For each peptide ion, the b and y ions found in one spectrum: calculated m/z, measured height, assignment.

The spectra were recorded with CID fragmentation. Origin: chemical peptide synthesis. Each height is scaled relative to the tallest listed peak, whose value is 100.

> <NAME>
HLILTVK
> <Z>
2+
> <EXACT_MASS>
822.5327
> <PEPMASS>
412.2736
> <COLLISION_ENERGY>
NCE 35
147.113 (14) = y1+;
239.163 (1) = b4++;
246.181 (4) = y2+;
251.150 (60) = b2+;
289.687 (1) = b5++;
339.221 (1) = b6++;
343.744 (1) = y6++;
347.229 (5) = y3+;
364.234 (7) = b3+;
460.313 (11) = y4+;
477.318 (6) = b4+;
573.397 (100) = y5+;
578.366 (13) = b5+;
677.434 (19) = b6+;
686.481 (51) = y6+
END

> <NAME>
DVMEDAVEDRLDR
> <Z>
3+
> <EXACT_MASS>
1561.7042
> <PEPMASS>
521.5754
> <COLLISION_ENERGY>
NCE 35
175.119 (1) = y1+;
202.119 (1) = y3++;
215.103 (11) = b2+;
280.169 (1) = y4++;
290.146 (1) = y2+;
337.683 (1) = y5++;
346.143 (2) = b3+;
402.204 (2) = y6++;
403.230 (1) = y3+;
451.738 (2) = y7++;
475.186 (1) = b4+;
487.257 (3) = y8++;
544.770 (8) = y9++;
559.331 (1) = y4+;
580.748 (1) = b10++;
590.213 (1) = b5+;
609.291 (25) = y10++;
637.290 (1) = b11++;
661.250 (1) = b6+;
674.812 (100) = y11++;
694.804 (1) = b12++;
724.346 (1) = y12++;
760.318 (1) = b7+;
803.401 (1) = y6+;
889.361 (1) = b8+;
902.469 (1) = y7+;
1004.388 (1) = b9+
END

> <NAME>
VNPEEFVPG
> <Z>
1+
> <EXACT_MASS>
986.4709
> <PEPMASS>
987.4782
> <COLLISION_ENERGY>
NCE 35
311.171 (1) = b3+;
419.229 (1) = y4+;
440.214 (1) = b4+;
548.271 (1) = y5+;
569.257 (1) = b5+;
677.314 (1) = y6+;
716.325 (13) = b6+;
774.367 (1) = y7+;
815.393 (100) = b7+;
912.446 (1) = b8+
END

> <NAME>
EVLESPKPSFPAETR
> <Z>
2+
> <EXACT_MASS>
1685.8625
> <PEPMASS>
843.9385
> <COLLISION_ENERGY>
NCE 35
276.167 (12) = y2+;
342.202 (2) = b3+;
392.216 (1) = b7++;
404.203 (1) = y7++;
405.209 (1) = y3+;
452.730 (1) = y8++;
471.245 (1) = b4+;
476.246 (1) = y4+;
484.258 (1) = b9++;
516.777 (4) = y9++;
558.277 (3) = b5+;
565.304 (4) = y10++;
573.299 (20) = y5+;
606.319 (1) = b11++;
608.820 (19) = y11++;
641.838 (1) = b12++;
655.330 (3) = b6+;
673.341 (5) = y12++;
706.359 (1) = b13++;
720.367 (7) = y6+;
729.883 (20) = y13++;
756.883 (1) = b14++;
779.417 (7) = y14++;
783.425 (1) = b7+;
807.400 (5) = y7+;
880.477 (1) = b8+;
904.452 (100) = y8+;
967.509 (1) = b9+;
1032.547 (7) = y9+;
1114.578 (4) = b10+;
1129.600 (68) = y10+;
1211.631 (1) = b11+;
1216.632 (20) = y11+;
1282.668 (1) = b12+;
1345.675 (6) = y12+;
1411.710 (10) = b13+;
1458.759 (2) = y13+;
1512.758 (1) = b14+;
1557.827 (1) = y14+
END

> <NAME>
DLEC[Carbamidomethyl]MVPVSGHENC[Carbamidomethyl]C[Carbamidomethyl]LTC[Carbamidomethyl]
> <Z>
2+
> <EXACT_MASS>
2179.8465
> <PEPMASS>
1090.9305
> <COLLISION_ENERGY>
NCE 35
358.161 (1) = b3+;
393.180 (1) = y3+;
518.192 (3) = b4+;
553.211 (2) = y4+;
613.271 (1) = b11++;
619.223 (1) = y10++;
649.232 (7) = b5+;
668.758 (1) = y11++;
677.792 (1) = b12++;
713.242 (2) = y5+;
717.284 (1) = y12++;
748.300 (28) = b6+;
827.284 (1) = y6+;
832.338 (1) = y14++;
845.353 (3) = b7+;
894.844 (4) = b15++;
912.354 (8) = y15++;
944.422 (9) = b8+;
951.386 (10) = b16++;
956.327 (4) = y7+;
976.875 (6) = y16++;
1001.910 (37) = b17++;
1031.454 (5) = b9+;
1033.417 (18) = y17++;
1093.386 (1) = y8+;
1150.407 (7) = y9+;
1225.534 (2) = b11+;
1237.439 (20) = y10+;
1336.508 (2) = y11+;
1354.577 (3) = b12+;
1433.561 (100) = y12+;
1468.620 (3) = b13+;
1532.629 (7) = y13+;
1628.650 (5) = b14+;
1663.670 (2) = y14+;
1788.681 (3) = b15+;
1823.700 (1) = y15+;
1901.765 (6) = b16+
END

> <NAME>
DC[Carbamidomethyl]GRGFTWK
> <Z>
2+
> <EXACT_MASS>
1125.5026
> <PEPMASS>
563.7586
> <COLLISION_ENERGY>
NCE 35
245.097 (1) = b4++;
276.065 (1) = b2+;
291.158 (1) = y4++;
333.086 (4) = b3+;
333.192 (4) = y2+;
347.142 (1) = b6++;
397.666 (1) = b7++;
397.719 (1) = y6++;
426.230 (1) = y7++;
434.240 (3) = y3+;
489.187 (1) = b4+;
490.706 (1) = b8++;
506.245 (100) = y8++;
546.209 (2) = b5+;
581.308 (1) = y4+;
638.330 (2) = y5+;
693.277 (4) = b6+;
794.325 (11) = b7+;
794.431 (11) = y6+;
851.452 (3) = y7+;
980.404 (15) = b8+
END

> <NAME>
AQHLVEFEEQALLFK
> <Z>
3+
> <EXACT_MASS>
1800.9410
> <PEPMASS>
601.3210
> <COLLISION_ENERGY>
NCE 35
200.103 (1) = b2+;
294.181 (53) = y2+;
296.197 (1) = y5++;
337.162 (4) = b3+;
339.682 (4) = b6++;
360.226 (5) = y6++;
407.265 (70) = y3+;
413.216 (14) = b7++;
424.747 (13) = y7++;
450.246 (5) = b4+;
477.738 (56) = b8++;
489.269 (9) = y8++;
520.349 (49) = y4+;
542.259 (59) = b9++;
549.314 (18) = b5+;
562.803 (26) = y9++;
591.386 (55) = y5+;
641.807 (59) = b11++;
676.858 (4) = y11++;
678.357 (26) = b6+;
698.349 (73) = b12++;
719.445 (59) = y6+;
733.401 (1) = y12++;
754.891 (100) = b13++;
801.930 (1) = y13++;
825.425 (22) = b7+;
828.425 (66) = b14++;
848.488 (52) = y7+;
954.468 (18) = b8+;
977.530 (10) = y8+;
1083.510 (7) = b9+;
1124.599 (1) = y9+;
1211.569 (1) = b10+;
1253.641 (1) = y10+;
1282.606 (1) = b11+
END

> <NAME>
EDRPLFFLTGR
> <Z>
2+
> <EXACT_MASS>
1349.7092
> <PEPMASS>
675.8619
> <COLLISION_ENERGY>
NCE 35
232.140 (1) = y2+;
245.077 (1) = b2+;
297.174 (1) = y5++;
306.161 (1) = b5++;
333.188 (3) = y3+;
401.178 (11) = b3+;
427.250 (1) = y7++;
446.272 (4) = y4+;
453.229 (1) = b7++;
475.777 (3) = y8++;
498.231 (1) = b4+;
553.827 (100) = y9++;
560.295 (2) = b9++;
588.806 (3) = b10++;
593.341 (9) = y5+;
611.315 (63) = b5+;
611.341 (63) = y10++;
740.409 (8) = y6+;
758.383 (3) = b6+;
853.493 (2) = y7+;
905.452 (4) = b7+;
950.546 (40) = y8+;
1018.536 (3) = b8+;
1106.647 (1) = y9+;
1119.583 (2) = b9+;
1176.605 (5) = b10+;
1221.674 (1) = y10+
END

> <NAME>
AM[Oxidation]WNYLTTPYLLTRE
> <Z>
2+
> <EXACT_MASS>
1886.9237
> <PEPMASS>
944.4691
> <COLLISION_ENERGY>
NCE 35
304.162 (3) = y2+;
405.159 (15) = b3+;
405.209 (15) = y3+;
446.250 (2) = y7++;
518.293 (17) = y4+;
519.202 (9) = b4+;
547.298 (1) = y9++;
603.840 (1) = y10++;
631.377 (12) = y5+;
682.265 (12) = b5+;
685.372 (2) = y11++;
742.393 (1) = y12++;
794.441 (5) = y6+;
795.349 (13) = b6+;
835.433 (59) = y13++;
870.943 (14) = b14++;
891.493 (100) = y7+;
896.397 (11) = b7+;
992.541 (46) = y8+;
997.445 (15) = b8+;
1093.589 (64) = y9+;
1094.498 (45) = b9+;
1206.673 (41) = y10+;
1257.561 (4) = b10+;
1369.736 (17) = y11+;
1370.645 (22) = b11+;
1483.729 (12) = b12+;
1483.779 (12) = y12+;
1584.777 (2) = b13+;
1669.858 (4) = y13+
END

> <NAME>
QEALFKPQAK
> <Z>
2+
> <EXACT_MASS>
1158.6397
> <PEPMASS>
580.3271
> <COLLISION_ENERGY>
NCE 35
218.150 (1) = y2+;
258.108 (3) = b2+;
286.182 (1) = y5++;
329.146 (4) = b3+;
346.208 (1) = y3+;
359.200 (1) = b6++;
359.716 (1) = y6++;
416.258 (1) = y7++;
442.230 (3) = b4+;
443.261 (16) = y4+;
451.777 (11) = y8++;
507.274 (5) = b9++;
516.298 (5) = y9++;
571.356 (100) = y5+;
589.298 (1) = b5+;
717.393 (2) = b6+;
718.425 (17) = y6+;
814.446 (1) = b7+;
831.509 (5) = y7+;
902.546 (11) = y8+;
942.504 (1) = b8+;
1013.541 (3) = b9+;
1031.588 (1) = y9+
END

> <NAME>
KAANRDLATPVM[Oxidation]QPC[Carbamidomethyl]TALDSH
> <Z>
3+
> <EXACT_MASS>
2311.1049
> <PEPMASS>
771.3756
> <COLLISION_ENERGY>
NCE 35
236.114 (1) = y4++;
243.109 (8) = y2+;
271.164 (1) = b5++;
271.176 (1) = b3+;
322.156 (1) = y6++;
328.677 (2) = b6++;
358.136 (6) = y3+;
385.219 (3) = b4+;
402.171 (1) = y7++;
420.738 (2) = b8++;
450.698 (11) = y8++;
471.220 (27) = y4+;
471.262 (27) = b9++;
519.788 (3) = b10++;
541.320 (7) = b5+;
542.257 (8) = y5+;
569.322 (26) = b11++;
588.245 (17) = y10++;
642.840 (22) = b12++;
643.305 (26) = y6+;
656.347 (18) = b6+;
686.305 (100) = y12++;
706.869 (84) = b13++;
736.829 (14) = y13++;
755.396 (10) = b14++;
803.335 (10) = y7+;
828.890 (6) = y15++;
835.411 (7) = b15++;
840.469 (20) = b8+;
885.935 (8) = b16++;
886.403 (8) = y16++;
900.388 (99) = y8+;
921.453 (10) = b17++;
941.516 (51) = b9+;
964.454 (4) = y17++;
977.995 (11) = b18++;
1021.475 (4) = y18++;
1028.447 (9) = y9+;
1035.509 (78) = b19++;
1038.569 (3) = b10+;
1056.994 (9) = y19++;
1079.025 (38) = b20++;
1092.512 (29) = y20++;
1137.637 (15) = b11+;
1175.482 (20) = y10+;
1274.550 (3) = y11+;
1284.673 (5) = b12+;
1371.603 (8) = y12+;
1412.731 (4) = b13+;
1472.651 (2) = y13+;
1543.688 (1) = y14+;
1656.772 (1) = y15+;
1669.815 (1) = b15+
END

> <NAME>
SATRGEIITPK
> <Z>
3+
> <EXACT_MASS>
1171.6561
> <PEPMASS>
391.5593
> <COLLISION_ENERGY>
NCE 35
147.113 (2) = y1+;
159.076 (11) = b2+;
173.110 (4) = y3++;
208.616 (1) = b4++;
229.652 (5) = y4++;
237.127 (1) = b5++;
244.166 (3) = y2+;
260.124 (1) = b3+;
286.194 (7) = y5++;
301.648 (4) = b6++;
345.213 (13) = y3+;
350.716 (1) = y6++;
358.190 (6) = b7++;
414.732 (2) = b8++;
416.225 (1) = b4+;
457.277 (3) = y8++;
458.297 (20) = y4+;
465.256 (3) = b9++;
473.247 (4) = b5+;
507.801 (100) = y9++;
513.783 (1) = b10++;
543.319 (10) = y10++;
571.381 (7) = y5+;
602.289 (5) = b6+;
700.424 (1) = y6+;
715.373 (3) = b7+;
757.445 (1) = y7+;
828.457 (1) = b8+;
913.547 (1) = y8+;
929.505 (1) = b9+
END

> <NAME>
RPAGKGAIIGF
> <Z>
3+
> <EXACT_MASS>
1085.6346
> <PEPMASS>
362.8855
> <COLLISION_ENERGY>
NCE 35
127.584 (1) = b2++;
163.103 (1) = b3++;
166.086 (17) = y1+;
191.614 (1) = b4++;
223.108 (20) = y2+;
254.161 (1) = b2+;
255.661 (1) = b5++;
284.172 (3) = b6++;
319.690 (4) = b7++;
325.198 (4) = b3+;
336.192 (5) = y3+;
353.218 (47) = y7++;
376.232 (23) = b8++;
382.220 (1) = b4+;
417.248 (1) = y9++;
432.774 (67) = b9++;
449.276 (2) = y4+;
461.285 (100) = b10++;
510.315 (1) = b5+;
520.313 (1) = y5+;
567.336 (7) = b6+;
577.334 (1) = y6+;
638.373 (2) = b7+;
751.457 (1) = b8+;
762.451 (1) = y8+;
833.488 (1) = y9+
END

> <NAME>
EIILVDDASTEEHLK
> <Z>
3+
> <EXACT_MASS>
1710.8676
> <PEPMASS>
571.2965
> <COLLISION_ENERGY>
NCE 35
199.132 (5) = y3++;
243.134 (2) = b2+;
260.197 (1) = y2+;
328.174 (1) = y5++;
356.218 (1) = b3+;
378.698 (1) = y6++;
397.256 (2) = y3+;
422.214 (3) = y7++;
457.733 (7) = y8++;
469.302 (1) = b4+;
515.246 (4) = y9++;
526.298 (3) = y4+;
622.294 (100) = y11++;
655.341 (4) = y5+;
678.836 (47) = y12++;
683.397 (1) = b6+;
735.378 (25) = y13++;
756.389 (5) = y6+;
783.388 (1) = b14++;
791.920 (1) = y14++;
798.424 (1) = b7+;
843.421 (12) = y7+;
869.461 (1) = b8+;
914.458 (2) = y8+;
956.494 (1) = b9+;
1029.485 (1) = y9+;
1057.541 (1) = b10+;
1144.512 (1) = y10+;
1243.580 (1) = y11+;
1356.664 (1) = y12+
END